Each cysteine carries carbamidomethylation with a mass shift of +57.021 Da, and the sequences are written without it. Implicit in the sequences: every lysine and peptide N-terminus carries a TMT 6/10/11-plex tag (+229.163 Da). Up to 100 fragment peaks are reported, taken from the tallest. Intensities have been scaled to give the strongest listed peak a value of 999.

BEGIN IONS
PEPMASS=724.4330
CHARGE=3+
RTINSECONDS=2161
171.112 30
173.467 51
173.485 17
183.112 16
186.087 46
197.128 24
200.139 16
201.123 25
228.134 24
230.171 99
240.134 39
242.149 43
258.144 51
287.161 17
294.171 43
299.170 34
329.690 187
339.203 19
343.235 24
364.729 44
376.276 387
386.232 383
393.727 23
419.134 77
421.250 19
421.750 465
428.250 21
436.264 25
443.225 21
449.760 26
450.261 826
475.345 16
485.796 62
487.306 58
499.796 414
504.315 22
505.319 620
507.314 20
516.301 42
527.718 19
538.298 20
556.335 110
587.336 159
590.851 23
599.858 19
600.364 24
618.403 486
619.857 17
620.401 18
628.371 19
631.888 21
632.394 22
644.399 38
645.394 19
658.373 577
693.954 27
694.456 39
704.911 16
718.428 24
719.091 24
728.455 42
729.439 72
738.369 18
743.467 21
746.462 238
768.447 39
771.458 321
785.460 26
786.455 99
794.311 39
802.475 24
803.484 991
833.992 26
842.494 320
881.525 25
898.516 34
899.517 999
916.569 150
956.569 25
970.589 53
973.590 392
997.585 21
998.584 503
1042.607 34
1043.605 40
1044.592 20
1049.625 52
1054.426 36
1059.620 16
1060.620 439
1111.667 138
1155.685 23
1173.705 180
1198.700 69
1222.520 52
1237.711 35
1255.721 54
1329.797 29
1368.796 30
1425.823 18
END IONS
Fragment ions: 376.276 y1; 505.319 y2; 618.403 y3; 746.462 y4; 803.484 y5; 916.569 y6; 973.590 y7; 1060.620 y8; 1173.705 y9; 1329.797 y11; 516.301 b3; 587.336 b4; 658.373 b5; 771.458 b6; 842.494 b7; 899.517 b8; 998.584 b9; 1111.667 b10; 1198.700 b11; 1255.721 b12; 1368.796 b13; 1425.823 b14; 487.306 y2-H2O; 728.455 y4-H2O; 729.439 y4-NH3; 364.729 y4-H2O^2; 786.455 y5-NH3; 956.569 y7-NH3; 1042.607 y8-H2O; 1155.685 y9-H2O; 628.371 y10-NH3^2; 1237.711 b12-H2O; 743.467 a6; 970.589 a9; 718.428 parent-H2O^3; 171.112 internal GL; 183.112 internal LS-H2O; 186.087 internal GQ; 201.123 internal LS; 228.134 internal AGV; 240.134 internal LSG-H2O; 242.149 internal QL; 258.144 internal LSG; 299.170 internal LGQ; 230.171 cleaved tag; 1043.605 y8-H2O isotope
Ranking:
1. ASQAALAGVLSGLGQLEK (confidence 99%)
Theoretical neutral mass: 2170.2727 Da | Error: +2.1 ppm | Matched intensity: 69% | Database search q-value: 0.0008 | Source protein: non-specific serine/threonine protein kinase (CHLRE_12g544400v5, A0A2K3D6M8) | Residues: 769-786 | Neutral mass: 2170.277 Da | Order not shown by the fragments: A1-Q3

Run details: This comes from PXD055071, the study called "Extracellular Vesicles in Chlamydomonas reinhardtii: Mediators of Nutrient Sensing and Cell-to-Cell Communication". Organism(s): Chlamydomonas reinhardtii. Protein digestion was performed with trypsin. The instrument was Orbitrap Fusion, and the fragmentation method was HCD.